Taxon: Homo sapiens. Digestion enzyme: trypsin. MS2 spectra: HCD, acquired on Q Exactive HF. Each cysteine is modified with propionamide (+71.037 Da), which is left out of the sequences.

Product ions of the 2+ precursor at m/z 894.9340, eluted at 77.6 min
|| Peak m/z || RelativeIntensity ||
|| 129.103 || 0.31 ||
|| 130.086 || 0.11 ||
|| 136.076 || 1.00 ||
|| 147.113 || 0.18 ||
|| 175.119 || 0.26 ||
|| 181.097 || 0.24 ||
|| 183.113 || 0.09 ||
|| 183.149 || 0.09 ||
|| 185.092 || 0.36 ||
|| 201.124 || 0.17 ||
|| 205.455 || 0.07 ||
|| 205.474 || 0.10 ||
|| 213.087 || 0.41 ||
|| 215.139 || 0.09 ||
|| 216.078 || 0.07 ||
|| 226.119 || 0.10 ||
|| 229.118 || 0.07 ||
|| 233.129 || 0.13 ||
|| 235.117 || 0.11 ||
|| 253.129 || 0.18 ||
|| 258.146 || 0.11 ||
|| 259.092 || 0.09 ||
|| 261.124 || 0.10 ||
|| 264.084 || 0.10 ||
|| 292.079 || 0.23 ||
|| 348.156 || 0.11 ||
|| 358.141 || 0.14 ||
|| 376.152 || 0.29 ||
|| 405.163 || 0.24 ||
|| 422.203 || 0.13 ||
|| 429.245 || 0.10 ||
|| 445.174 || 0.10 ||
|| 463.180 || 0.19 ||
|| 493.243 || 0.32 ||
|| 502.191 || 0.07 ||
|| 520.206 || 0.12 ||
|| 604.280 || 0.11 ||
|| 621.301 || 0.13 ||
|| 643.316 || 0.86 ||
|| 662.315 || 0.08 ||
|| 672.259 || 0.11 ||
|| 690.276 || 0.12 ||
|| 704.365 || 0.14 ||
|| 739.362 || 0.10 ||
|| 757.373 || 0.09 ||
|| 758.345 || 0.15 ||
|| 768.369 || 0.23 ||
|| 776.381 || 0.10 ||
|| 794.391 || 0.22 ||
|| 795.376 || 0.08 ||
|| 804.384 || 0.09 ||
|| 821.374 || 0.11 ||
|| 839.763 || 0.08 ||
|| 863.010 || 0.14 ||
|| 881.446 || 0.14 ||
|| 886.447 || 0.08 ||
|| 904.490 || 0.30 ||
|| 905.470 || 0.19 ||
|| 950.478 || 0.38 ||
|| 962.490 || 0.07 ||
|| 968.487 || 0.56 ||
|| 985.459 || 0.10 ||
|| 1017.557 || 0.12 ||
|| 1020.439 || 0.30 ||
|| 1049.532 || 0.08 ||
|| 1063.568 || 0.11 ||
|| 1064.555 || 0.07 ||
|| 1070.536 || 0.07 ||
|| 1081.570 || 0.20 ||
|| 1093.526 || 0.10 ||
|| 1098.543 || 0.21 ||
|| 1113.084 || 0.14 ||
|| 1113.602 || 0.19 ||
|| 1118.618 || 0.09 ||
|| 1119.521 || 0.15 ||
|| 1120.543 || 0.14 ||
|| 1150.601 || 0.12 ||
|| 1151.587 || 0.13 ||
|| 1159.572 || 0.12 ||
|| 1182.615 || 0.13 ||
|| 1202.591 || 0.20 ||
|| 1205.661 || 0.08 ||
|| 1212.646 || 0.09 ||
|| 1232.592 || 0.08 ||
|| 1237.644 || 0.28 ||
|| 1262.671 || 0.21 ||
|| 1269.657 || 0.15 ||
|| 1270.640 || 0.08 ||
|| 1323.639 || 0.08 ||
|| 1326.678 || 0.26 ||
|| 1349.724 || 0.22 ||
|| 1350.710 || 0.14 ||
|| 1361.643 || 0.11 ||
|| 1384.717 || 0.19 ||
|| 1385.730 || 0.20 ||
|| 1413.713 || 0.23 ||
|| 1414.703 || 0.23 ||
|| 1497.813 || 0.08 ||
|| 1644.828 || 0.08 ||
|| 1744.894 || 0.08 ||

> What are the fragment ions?
y1-H2O: 129.103
y1-NH3: 130.086
imm Y: 136.076
y1: 147.113
a2: 185.092
b2: 213.087
y2-NH3: 258.146
a3: 348.156
b3-H2O: 358.141
b3: 376.152
y3: 422.203
y4-CH4SO: 429.245
b4-H2O: 445.174
b4: 463.180
y4: 493.243
b5-H2O: 502.191
b5: 520.206
y5-NH3: 604.280
y5: 621.301
b7-H2O: 690.276
y6: 768.369
b8: 821.374
y7: 881.446
y8-CH4SO: 904.490
y8-H2O: 950.478
y8: 968.487
y9-H2O: 1063.568
y9-NH3: 1064.555
y9: 1081.570
y10-CH4SO: 1118.618
y10: 1182.615
y12-CH4SO: 1262.671
y11: 1269.657
y12: 1326.678
y13: 1413.713

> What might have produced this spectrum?
DPYSGSTISLFQAM[+15.9949]QK
Chance of being right: 0.99

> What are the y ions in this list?
y1, y3, y4, y5, y6, y7, y8, y9, y10, y11, y12 and y13.

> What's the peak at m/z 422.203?
m/z: 422.203 | Ion: y3 | Description: the last 3 residues (MQK), charge 1+